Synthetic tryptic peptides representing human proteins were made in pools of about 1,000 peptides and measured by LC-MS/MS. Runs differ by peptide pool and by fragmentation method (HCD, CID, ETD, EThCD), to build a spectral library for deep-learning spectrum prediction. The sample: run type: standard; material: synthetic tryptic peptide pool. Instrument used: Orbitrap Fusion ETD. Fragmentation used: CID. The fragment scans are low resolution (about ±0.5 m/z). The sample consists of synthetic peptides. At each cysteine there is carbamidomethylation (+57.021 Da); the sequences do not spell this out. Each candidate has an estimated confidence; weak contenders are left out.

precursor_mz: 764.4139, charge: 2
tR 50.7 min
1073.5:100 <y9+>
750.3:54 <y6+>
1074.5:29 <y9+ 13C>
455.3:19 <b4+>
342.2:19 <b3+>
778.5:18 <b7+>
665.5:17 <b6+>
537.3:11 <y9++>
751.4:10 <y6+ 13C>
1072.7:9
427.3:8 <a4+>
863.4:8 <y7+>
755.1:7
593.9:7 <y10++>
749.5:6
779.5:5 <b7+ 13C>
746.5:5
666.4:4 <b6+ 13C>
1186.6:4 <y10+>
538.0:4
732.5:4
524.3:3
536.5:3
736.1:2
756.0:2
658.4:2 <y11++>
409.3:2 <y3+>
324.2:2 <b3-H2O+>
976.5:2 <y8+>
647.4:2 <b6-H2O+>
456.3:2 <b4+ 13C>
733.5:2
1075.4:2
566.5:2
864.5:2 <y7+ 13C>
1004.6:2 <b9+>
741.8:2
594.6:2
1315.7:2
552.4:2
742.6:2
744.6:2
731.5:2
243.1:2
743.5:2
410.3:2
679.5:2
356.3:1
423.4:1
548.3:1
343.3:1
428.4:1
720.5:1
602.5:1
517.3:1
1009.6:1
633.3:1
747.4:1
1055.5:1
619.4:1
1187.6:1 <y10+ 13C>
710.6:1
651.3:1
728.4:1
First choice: VLEIPLLPEN[+0.9840]SM[+15.9949]R (95%)
Mods: deamidation on N10 and oxidation on M12
Molecular formula: C67H114N16O22S
Error: +7.7 ppm
Explained intensity: 79%